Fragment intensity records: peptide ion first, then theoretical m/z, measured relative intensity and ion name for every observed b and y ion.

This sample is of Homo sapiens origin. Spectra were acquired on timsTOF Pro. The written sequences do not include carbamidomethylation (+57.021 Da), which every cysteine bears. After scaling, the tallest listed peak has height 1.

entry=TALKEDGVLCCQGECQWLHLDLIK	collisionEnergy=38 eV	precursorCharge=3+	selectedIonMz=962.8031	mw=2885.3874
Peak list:
* 286.176	0.487 b3+
* 373.281	1.000 y3+
* 414.271	0.383 b4+
* 464.261	0.400 b9++
* 488.308	0.426 y4+
* 543.314	0.530 b5+
* 544.276	0.087 b10++
* 601.392	0.261 y5+
* 658.341	0.383 b6+
* 663.355	0.504 y10++
* 715.362	0.339 b7+
* 738.451	0.174 y6+
* 756.387	0.461 y12++
* 781.353	0.539 b14++
* 814.430	0.348 b8+
* 851.535	0.383 y7+
* 861.368	0.469 b15++
* 925.398	0.113 b16++
* 927.515	0.896 b9+
* 980.447	0.461 y15++
* 1018.437	0.496 b17++
* 1036.989	0.469 y16++
* 1037.614	0.513 y8+
* 1074.979	0.096 b18++
* 1115.034	0.435 y18++
* 1172.548	0.435 y19++
* 1237.069	0.087 y20++
* 1301.117	0.348 y21++
* 1314.106	0.226 b22++
* 1370.648	0.487 b23++
* 1393.177	0.461 y23++
END

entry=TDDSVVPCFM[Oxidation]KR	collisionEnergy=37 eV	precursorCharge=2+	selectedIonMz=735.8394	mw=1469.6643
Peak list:
* 332.109	1.000 b3+
* 597.318	0.621 y4+
* 714.330	0.205 b7+
* 874.361	0.432 b8+
* 1139.570	0.091 y9+
* 1254.597	0.091 y10+
END

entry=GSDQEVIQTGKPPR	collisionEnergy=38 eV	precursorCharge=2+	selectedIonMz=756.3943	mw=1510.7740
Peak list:
* 369.224	0.812 y3+
* 388.146	0.468 b4+
* 497.319	0.182 y4+
* 517.189	0.351 b5+
* 554.341	0.240 y5+
* 616.257	0.377 b6+
* 655.389	0.532 y6+
* 729.341	0.442 b7+
* 783.447	1.000 y7+
* 857.400	0.428 b8+
* 896.531	0.500 y8+
* 958.448	0.143 b9+
* 995.600	0.143 y9+
* 1124.642	0.214 y10+
* 1143.564	0.273 b11+
END

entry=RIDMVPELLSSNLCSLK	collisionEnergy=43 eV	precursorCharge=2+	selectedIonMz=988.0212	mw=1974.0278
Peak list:
* 260.197	0.372 y2+
* 347.229	0.116 y3+
* 385.219	0.512 b3+
* 516.260	1.000 b4+
* 615.328	0.604 b5+
* 620.344	0.674 y5+
* 821.419	0.233 y7+
* 954.508	0.256 b8+
* 1067.592	0.128 b9+
END

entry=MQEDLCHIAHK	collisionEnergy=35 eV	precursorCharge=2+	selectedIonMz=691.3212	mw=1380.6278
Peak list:
* 260.106	1.000 b2+
* 355.209	0.217 y3+
* 389.149	0.557 b3+
* 468.293	0.736 y4+
* 504.176	0.613 b4+
* 605.352	0.783 y5+
* 617.260	0.094 b5+
* 765.382	0.415 y6+
* 993.493	0.566 y8+
* 1027.434	0.198 b8+
* 1122.536	0.113 y9+
* 1250.595	0.217 y10+
END

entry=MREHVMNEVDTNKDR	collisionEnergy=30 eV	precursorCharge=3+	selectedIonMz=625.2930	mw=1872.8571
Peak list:
* 277.629	1.000 b4++
* 288.149	0.345 b2+
* 317.169	0.503 y5++
* 327.163	0.228 b5++
* 392.683	0.462 b6++
* 417.191	0.269 b3+
* 418.241	0.435 y3+
* 424.217	0.938 y7++
* 449.705	0.759 b7++
* 488.738	0.869 y8++
* 514.226	0.455 b8++
* 532.284	0.352 y4+
* 545.760	0.455 y9++
* 554.250	0.993 b4+
* 563.760	0.386 b9++
* 611.280	0.448 y10++
* 621.274	0.228 b10++
* 633.331	0.545 y5+
* 653.319	0.276 b5+
* 748.358	0.627 y6+
* 784.359	0.393 b6+
* 792.867	0.145 b13++
* 793.865	0.083 y13++
* 847.427	0.621 y7+
* 850.380	0.241 b14++
* 898.402	0.462 b7+
* 976.469	0.255 y8+
* 1027.445	0.297 b8+
* 1090.512	0.262 y9+
* 1221.553	0.400 y10+
* 1241.540	0.069 b10+
END